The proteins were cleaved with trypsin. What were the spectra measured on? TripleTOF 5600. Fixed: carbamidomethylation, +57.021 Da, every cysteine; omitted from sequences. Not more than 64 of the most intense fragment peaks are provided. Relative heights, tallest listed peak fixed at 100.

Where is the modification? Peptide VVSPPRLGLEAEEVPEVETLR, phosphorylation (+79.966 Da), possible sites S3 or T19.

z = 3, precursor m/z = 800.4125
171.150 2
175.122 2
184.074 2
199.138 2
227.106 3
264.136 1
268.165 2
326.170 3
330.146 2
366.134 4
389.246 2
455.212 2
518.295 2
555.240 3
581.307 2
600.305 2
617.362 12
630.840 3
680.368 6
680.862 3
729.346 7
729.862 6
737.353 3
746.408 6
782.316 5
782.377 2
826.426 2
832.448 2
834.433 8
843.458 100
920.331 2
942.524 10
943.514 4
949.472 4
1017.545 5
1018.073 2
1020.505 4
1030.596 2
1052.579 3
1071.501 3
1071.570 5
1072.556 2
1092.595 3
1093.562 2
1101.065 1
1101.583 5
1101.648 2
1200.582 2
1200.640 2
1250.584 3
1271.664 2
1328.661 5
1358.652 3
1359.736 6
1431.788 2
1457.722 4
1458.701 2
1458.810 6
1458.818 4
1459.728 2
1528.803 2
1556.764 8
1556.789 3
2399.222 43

Looking at y_5 at 617.362, y_7 at 843.458 and y_8 at 942.524, the match is with S3, not with T19. The peptide is VVS(+79.97)PPRLGLEAEEVPEVETLR; the site is S3.

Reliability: 99%
Annotation: 171.150 (a_2), 175.122 (y_1), 268.165 (b_3-98), 326.170 (EVP internal), 389.246 (y_3), 455.212 (EEVP internal), 518.295 (y_4), 600.305 (b_11^2), 617.362 (y_5), 680.368 (b_13-98^2), 729.346 (b_13^2), 746.408 (y_6), 826.426 (y_7-17), 843.458 (y_7), 942.524 (y_8), 1017.545 (y_18^2), 1030.596 (b_10-98), 1071.570 (y_9), 1101.065 (y_19^2), 1101.583 (y_20-98^2), 1101.648 (b_11-98), 1271.664 (y_11), 1328.661 (b_12), 1359.736 (b_13-98), 1457.722 (b_13), 1458.810 (b_14-98), 1556.764 (b_14), 2399.222 (precursor)